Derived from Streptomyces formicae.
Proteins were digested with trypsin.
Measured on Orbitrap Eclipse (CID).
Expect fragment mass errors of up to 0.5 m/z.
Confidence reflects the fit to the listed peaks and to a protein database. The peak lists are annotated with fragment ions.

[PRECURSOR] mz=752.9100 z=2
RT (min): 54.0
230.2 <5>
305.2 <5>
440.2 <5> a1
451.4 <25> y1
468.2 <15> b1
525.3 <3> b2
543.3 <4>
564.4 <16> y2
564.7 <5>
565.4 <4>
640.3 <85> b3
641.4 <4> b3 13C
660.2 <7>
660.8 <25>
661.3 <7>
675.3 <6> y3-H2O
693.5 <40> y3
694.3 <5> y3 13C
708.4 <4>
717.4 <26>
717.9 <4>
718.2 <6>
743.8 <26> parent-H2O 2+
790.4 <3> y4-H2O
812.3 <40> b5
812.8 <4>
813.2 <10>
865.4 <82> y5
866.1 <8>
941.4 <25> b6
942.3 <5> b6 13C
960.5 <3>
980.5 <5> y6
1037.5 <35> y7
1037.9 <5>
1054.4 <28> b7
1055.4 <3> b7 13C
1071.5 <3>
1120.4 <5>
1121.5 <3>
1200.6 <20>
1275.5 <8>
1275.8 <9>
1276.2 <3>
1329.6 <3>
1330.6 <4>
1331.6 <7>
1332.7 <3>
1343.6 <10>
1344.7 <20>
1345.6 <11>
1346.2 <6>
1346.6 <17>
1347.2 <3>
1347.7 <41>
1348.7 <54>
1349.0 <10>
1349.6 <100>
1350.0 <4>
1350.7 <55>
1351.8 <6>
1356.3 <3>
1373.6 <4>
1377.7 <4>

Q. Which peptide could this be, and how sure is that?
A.
* [+304.2071]-YGDGDELK[+304.2071], 99%

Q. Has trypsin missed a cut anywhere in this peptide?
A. It has none.

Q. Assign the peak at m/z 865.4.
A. Identity of m/z 865.4: y5 - the last 5 residues (GDELK), charge 1+.